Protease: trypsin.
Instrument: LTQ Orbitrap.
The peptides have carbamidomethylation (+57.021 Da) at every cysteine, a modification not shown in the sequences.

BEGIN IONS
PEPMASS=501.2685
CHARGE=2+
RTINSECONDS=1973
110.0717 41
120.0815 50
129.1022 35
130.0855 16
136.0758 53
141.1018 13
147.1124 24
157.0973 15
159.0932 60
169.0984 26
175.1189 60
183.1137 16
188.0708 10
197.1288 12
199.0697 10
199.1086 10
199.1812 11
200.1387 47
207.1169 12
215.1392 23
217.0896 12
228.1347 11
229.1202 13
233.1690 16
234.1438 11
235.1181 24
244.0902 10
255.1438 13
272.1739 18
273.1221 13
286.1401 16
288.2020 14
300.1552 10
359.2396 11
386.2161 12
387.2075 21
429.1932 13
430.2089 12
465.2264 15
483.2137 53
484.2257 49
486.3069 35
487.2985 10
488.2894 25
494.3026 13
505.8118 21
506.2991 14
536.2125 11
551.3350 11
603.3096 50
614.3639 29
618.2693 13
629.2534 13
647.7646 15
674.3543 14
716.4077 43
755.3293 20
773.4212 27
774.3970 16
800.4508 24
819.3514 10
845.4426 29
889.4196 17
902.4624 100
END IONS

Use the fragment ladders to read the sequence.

Precursor m/z 501.2685 at 2+ works out to 1000.522 Da neutral mass.

Series: y; read from: C-terminus; start: water plus a proton (19.018):
y1 175.1189: +156.1011 = R
y2 288.2020: +113.0831 = L/I
y3 359.2396: +71.0376 = A
y4 488.2894: +129.0498 = E
y5 603.3096: +115.0202 = D
y6 716.4077: +113.0981 = L/I
y7 845.4426: +129.0349 = E
y8 902.4624: +57.0198 = G
From the final y ion to the full peptide (MH+): 99.07 = V

The b ions, taken from the N-terminus, build up from a proton (1.007):
b? 157.0973: +156.0900 = a gap that could be R, or G + V
b? 286.1401: +129.0428 = E

We match the spectrum to VGELDEAIR, calculated mass 1000.519 Da. The mass differences alone cannot distinguish L from I.

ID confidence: 99%
What each peak is: a2 (129.10), b2 (157.10), y1 (175.12), b3 (286.14), y2 (288.20), internal GEL (300.16), y3 (359.24), y4 (488.29), y5 (603.31), y6 (716.41), y7 (845.44), y8 (902.46)